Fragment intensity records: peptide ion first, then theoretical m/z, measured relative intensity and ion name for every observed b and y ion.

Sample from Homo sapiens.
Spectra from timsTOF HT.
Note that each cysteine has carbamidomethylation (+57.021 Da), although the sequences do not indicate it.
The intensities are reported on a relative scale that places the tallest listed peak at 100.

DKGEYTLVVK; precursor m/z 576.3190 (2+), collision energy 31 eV
246.181=71 <y2+>
345.250=40 <y3+>
430.193=61 <b4+>
458.334=50 <y4+>
559.381=46 <y5+>
593.257=48 <b5+>
694.304=42 <b6+>
722.445=59 <y6+>
807.388=48 <b7+>
851.487=100 <y7+>
906.457=95 <b8+>
908.509=97 <y8+>
1005.525=52 <b9+>

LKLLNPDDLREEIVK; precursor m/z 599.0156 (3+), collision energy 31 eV
582.397=18 <b5+>
607.325=12 <y10++>
664.346=57 <y11++>
777.430=17 <y13++>
841.478=24 <y14++>
909.504=38 <b8+>
1213.642=100 <y10+>

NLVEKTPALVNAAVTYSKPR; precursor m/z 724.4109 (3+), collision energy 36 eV
533.319=29 <b10++>
553.801=68 <y10++>
590.340=39 <b11++>
625.859=58 <b12++>
650.362=14 <y5+>
661.377=78 <b13++>
685.388=23 <b6+>
743.922=34 <y14++>
751.410=13 <y6+>
794.446=49 <y15++>
850.478=100 <y7+>
853.478=23 <b8+>
858.494=59 <y16++>
923.015=100 <y17++>
950.531=11 <b18++>
966.562=20 <b9+>
972.549=31 <y18++>
992.552=18 <y9+>
1065.630=34 <b10+>
1106.595=46 <y10+>
1205.664=33 <y11+>
1250.710=17 <b12+>

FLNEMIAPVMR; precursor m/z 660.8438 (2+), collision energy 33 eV
261.160=99 <b2+>
375.203=78 <b3+>
502.281=86 <y4+>
504.245=83 <b4+>
573.318=90 <y5+>
635.286=72 <b5+>
686.402=63 <y6+>
817.442=69 <y7+>
819.407=100 <b7+>
946.485=43 <y8+>
1060.528=30 <y9+>

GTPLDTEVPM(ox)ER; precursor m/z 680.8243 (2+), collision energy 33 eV
548.250=59 <y4+>
585.288=33 <b6+>
647.318=79 <y5+>
714.330=69 <b7+>
776.361=46 <y6+>
813.399=24 <b8+>
877.408=100 <y7+>
992.435=32 <y8+>
1105.519=54 <y9+>

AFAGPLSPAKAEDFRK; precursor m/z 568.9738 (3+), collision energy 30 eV
219.113=21 <b2+>
450.282=54 <y3+>
531.291=100 <y9++>
565.309=35 <y4+>
574.807=85 <y10++>
631.349=62 <y11++>
644.340=71 <b7+>
679.875=52 <y12++>
708.386=75 <y13++>
743.904=54 <y14++>
765.389=16 <y6+>
893.484=36 <y7+>
964.521=16 <y8+>
1061.574=30 <y9+>

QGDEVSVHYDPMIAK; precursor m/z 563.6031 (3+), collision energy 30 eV
218.150=58 <y2+>
331.234=24 <y3+>
487.742=44 <y8++>
529.225=27 <b5+>
537.276=41 <y9++>
559.327=61 <y5+>
580.792=100 <y10++>
616.257=14 <b6+>
630.326=67 <y11++>
674.354=37 <y6+>
694.848=35 <y12++>
715.326=27 <b7+>
752.361=40 <y13++>
780.872=47 <y14++>
837.417=28 <y7+>
974.476=10 <y8+>
1160.577=19 <y10+>

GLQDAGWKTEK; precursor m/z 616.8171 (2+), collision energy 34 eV
748.399=96 <y6+>
819.436=55 <y7+>
856.431=44 <b8+>
934.463=64 <y8+>
1062.521=100 <y9+>

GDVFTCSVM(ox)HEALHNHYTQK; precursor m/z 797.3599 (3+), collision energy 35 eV
539.282=12 <y4+>
790.384=14 <y6+>
927.443=25 <y7+>
935.920=25 <y15++>
986.444=76 <y16++>
1059.978=100 <y17++>

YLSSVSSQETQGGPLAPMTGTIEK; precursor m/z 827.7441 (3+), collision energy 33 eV
438.728=57 <y8++>
451.219=43 <b4+>
547.309=28 <y5+>
550.287=59 <b5+>
579.315=43 <y11++>
607.826=61 <y12++>
637.319=100 <b6+>
648.356=63 <y6+>
724.351=29 <b7+>
876.450=47 <y8+>
922.957=42 <y18++>
947.487=34 <y9+>
966.473=54 <y19++>
1060.571=20 <y10+>
1103.039=68 <y22++>
1157.624=33 <y11+>
1210.559=31 <b11+>
1214.645=18 <y12+>
1324.602=53 <b13+>

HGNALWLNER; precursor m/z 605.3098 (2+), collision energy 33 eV
380.168=100 <b4+>
418.204=75 <y3+>
493.252=56 <b5+>
531.289=48 <y4+>
679.331=72 <b6+>
717.368=31 <y5+>
830.452=49 <y6+>
901.489=39 <y7+>
1015.532=29 <y8+>
1072.553=100 <y9+>

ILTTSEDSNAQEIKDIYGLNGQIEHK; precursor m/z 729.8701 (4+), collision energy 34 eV
227.175=100 <b2+>
711.378=42 <y6+>
757.902=17 <y13++>
814.444=40 <y14++>
825.421=22 <y7+>
878.965=91 <y15++>
995.527=69 <y9+>
1158.590=17 <y10+>
1244.601=84 <y22++>

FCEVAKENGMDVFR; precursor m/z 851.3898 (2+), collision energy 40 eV
421.256=100 <y3+>
437.149=80 <b3+>
536.217=63 <b4+>
607.254=65 <b5+>
838.388=44 <y7+>
864.392=92 <b7+>
967.430=84 <y8+>
1095.525=69 <y9+>
1166.497=34 <b10+>
1166.562=30 <y10+>
1394.673=68 <y12+>

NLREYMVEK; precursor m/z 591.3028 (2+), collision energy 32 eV
276.155=100 <y2+>
506.264=50 <y4+>
669.328=66 <y5+>
676.341=78 <b5+>
798.370=75 <y6+>
807.382=99 <b6+>
906.450=87 <b7+>
1035.493=71 <b8+>